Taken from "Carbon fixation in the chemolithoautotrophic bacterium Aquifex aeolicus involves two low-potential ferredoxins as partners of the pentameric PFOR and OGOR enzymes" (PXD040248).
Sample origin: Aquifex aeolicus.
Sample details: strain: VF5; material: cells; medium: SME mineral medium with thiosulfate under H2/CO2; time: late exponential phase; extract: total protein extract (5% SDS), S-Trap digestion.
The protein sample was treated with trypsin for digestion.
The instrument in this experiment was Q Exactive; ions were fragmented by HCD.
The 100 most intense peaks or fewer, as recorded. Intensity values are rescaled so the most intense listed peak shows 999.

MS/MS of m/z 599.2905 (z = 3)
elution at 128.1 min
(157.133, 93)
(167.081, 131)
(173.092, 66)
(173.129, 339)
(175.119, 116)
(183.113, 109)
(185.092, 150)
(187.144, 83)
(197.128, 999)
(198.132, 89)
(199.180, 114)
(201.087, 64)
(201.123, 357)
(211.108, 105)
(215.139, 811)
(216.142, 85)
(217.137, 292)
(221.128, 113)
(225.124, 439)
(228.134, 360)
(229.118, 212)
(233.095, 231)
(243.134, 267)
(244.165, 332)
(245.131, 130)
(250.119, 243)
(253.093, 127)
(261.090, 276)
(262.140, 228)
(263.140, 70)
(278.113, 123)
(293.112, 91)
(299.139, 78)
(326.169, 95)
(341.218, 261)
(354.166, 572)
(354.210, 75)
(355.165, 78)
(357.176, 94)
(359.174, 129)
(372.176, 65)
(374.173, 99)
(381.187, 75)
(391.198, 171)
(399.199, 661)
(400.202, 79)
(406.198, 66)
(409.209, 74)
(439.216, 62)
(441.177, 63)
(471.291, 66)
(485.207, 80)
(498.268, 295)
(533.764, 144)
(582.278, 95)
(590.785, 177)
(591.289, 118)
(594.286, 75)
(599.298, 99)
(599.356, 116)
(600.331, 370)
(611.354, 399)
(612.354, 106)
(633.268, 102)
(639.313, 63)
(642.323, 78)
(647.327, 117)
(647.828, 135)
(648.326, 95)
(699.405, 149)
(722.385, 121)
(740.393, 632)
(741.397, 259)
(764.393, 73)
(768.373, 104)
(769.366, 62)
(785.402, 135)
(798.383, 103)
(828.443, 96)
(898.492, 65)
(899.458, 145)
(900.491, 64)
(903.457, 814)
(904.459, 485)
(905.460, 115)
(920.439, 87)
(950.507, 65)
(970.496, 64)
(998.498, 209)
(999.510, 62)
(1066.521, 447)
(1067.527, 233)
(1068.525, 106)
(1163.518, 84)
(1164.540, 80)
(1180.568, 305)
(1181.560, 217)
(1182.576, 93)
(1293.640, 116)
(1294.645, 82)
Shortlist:
1. ELEMLNYYELVHDK - very strong, 99%
Modifications: none; Elemental formula: C81H122N18O26S; Error: -0.1 ppm; Share of listed intensity explained: 61%; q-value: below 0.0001; Protein: Uncharacterized protein aq_1545 (aq_1545, O67499); Residues: 325-338; Precursor neutral mass: 1794.850 Da; Residues the ladder does not order: E1-L2, D13-K14
Peak assignments: 903.457 is y7; 215.139 is a2; 399.199 is y3; 740.393 is y6; 354.166 is b3-H2O; 904.459 is y7 M+1; 1066.521 is y8; 225.124 is b2-H2O; 611.354 is y5; 228.134 is internal LN; 1180.568 is y9; 498.268 is y4; 217.137 is internal ML-CO; 261.090 is internal EM; 243.134 is b2; 741.397 is y6 M+1; 250.119 is internal NY-CO; 1067.527 is y8 M+1; 233.095 is internal EM-CO; 262.140 is y2; 590.785 is y9++; 391.198 is internal LNY; 533.764 is y8++; 647.828 is y10++ M+1; 245.131 is internal ML; 359.174 is internal MLN; 253.093 is internal HD; 278.113 is internal NY; 722.385 is y6-H2O; 591.289 is y9++ M+1; 647.327 is y10++; 1293.640 is y10; 905.460 is y7 M+2; 612.354 is y5 M+1; 1068.525 is y8 M+2; 374.173 is internal LEM; 582.278 is y9-NH3++; 648.326 is y10++ M+2; 293.112 is internal YE; 216.142 is a2 M+1; 1294.645 is y10 M+1; 485.207 is b4-H2O; 400.202 is y3 M+1; 381.187 is y3-H2O; 406.198 is internal YEL; 372.176 is b3; 441.177 is internal NYY
Another precursor seems to contribute: IINELSDIAEVEVQPK (3+), giving 244.165 is y2; 341.218 is b3; 471.291 is y4; 699.405 is y6; 785.402 is b7; 828.443 is y7; 898.492 is b8